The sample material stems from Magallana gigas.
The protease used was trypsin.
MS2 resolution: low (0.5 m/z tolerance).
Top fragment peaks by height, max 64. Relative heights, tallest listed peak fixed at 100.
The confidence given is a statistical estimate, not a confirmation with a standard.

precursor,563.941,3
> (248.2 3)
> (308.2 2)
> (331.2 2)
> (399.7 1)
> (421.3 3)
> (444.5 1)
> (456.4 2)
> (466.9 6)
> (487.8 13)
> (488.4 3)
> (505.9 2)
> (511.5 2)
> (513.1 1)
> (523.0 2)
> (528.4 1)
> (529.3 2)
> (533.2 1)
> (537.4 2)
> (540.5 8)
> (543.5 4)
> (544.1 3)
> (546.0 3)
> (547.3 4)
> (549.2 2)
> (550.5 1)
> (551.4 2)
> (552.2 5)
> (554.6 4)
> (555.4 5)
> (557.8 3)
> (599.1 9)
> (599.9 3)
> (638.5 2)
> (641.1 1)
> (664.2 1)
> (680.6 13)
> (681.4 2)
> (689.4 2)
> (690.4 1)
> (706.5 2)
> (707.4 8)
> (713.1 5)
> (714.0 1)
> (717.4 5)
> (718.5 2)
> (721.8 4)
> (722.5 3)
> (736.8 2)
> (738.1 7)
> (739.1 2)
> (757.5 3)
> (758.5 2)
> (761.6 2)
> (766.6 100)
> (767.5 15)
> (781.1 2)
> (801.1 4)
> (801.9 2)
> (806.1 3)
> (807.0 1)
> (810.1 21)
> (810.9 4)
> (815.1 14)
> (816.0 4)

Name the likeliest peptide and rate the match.
1. ASGDYATIISHNPDTK (confidence 0.99)

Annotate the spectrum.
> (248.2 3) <y2>
> (308.2 2) <n/a>
> (331.2 2) <b4>
> (399.7 1) <n/a>
> (421.3 3) <n/a>
> (444.5 1) <n/a>
> (456.4 2) <y8^2>
> (466.9 6) <n/a>
> (487.8 13) <n/a>
> (488.4 3) <n/a>
> (505.9 2) <n/a>
> (511.5 2) <n/a>
> (513.1 1) <n/a>
> (523.0 2) <n/a>
> (528.4 1) <n/a>
> (529.3 2) <n/a>
> (533.2 1) <n/a>
> (537.4 2) <n/a>
> (540.5 8) <n/a>
> (543.5 4) <n/a>
> (544.1 3) <n/a>
> (546.0 3) <n/a>
> (547.3 4) <n/a>
> (549.2 2) <n/a>
> (550.5 1) <n/a>
> (551.4 2) <n/a>
> (552.2 5) <n/a>
> (554.6 4) <n/a>
> (555.4 5) <n/a>
> (557.8 3) <n/a>
> (599.1 9) <y11^2>
> (599.9 3) <n/a>
> (638.5 2) <n/a>
> (641.1 1) <n/a>
> (664.2 1) <n/a>
> (680.6 13) <y12^2>
> (681.4 2) <n/a>
> (689.4 2) <n/a>
> (690.4 1) <n/a>
> (706.5 2) <n/a>
> (707.4 8) <n/a>
> (713.1 5) <n/a>
> (714.0 1) <n/a>
> (717.4 5) <n/a>
> (718.5 2) <n/a>
> (721.8 4) <n/a>
> (722.5 3) <n/a>
> (736.8 2) <n/a>
> (738.1 7) <y13^2>
> (739.1 2) <n/a>
> (757.5 3) <n/a>
> (758.5 2) <n/a>
> (761.6 2) <n/a>
> (766.6 100) <y14^2>
> (767.5 15) <n/a>
> (781.1 2) <n/a>
> (801.1 4) <n/a>
> (801.9 2) <n/a>
> (806.1 3) <n/a>
> (807.0 1) <n/a>
> (810.1 21) <y15^2>
> (810.9 4) <n/a>
> (815.1 14) <n/a>
> (816.0 4) <n/a>

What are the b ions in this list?
b4.

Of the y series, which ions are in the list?
y2, y8, y11, y12, y13, y14 and y15.